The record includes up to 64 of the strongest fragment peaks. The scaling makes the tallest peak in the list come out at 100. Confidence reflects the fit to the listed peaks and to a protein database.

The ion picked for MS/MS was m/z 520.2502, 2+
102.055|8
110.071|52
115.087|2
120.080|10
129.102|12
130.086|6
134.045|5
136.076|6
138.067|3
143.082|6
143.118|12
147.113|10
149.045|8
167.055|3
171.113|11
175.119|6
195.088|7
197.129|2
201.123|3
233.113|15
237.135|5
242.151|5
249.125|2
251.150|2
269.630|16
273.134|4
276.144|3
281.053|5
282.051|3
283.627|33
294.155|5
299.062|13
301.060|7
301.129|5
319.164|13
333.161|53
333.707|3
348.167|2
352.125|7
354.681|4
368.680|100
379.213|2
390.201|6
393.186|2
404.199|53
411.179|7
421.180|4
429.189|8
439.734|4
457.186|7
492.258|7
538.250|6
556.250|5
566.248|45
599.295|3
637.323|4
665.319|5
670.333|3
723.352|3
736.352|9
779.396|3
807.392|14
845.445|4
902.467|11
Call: HYQHVAAVD (0.99)
PTMs: none
Chemical formula: C46H66N14O14
Calculated monoisotopic mass: 1038.4883 Da
Precursor mass error: -2.4 ppm
Share of listed intensity explained: 68%
Bonds covered: 7 of 8
From protein: Amyloid beta precursor like protein 1 (APLP1, P51693)
Residues: 430-438
Fragment ions:
134.05: y1
233.11: y2
301.13: b2
429.19: b3
566.25: b4
283.63: b4^2+
665.32: b5
333.16: b5^2+
736.35: b6
368.68: b6^2+
807.39: b7
404.20: b7^2+
411.18: b3-H2O
273.13: a2
538.25: a4
637.32: a5
779.40: a7
115.09: internal AA-CO
143.08: internal AA
143.12: internal VA-CO
171.11: internal VA
237.14: internal HV
242.15: internal VAA
110.07: immonium H
136.08: immonium Y

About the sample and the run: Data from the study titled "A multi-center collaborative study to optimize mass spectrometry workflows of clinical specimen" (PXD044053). Biological source: Homo sapiens. The proteins underwent trypsin digestion. Method used for fragmentation: HCD.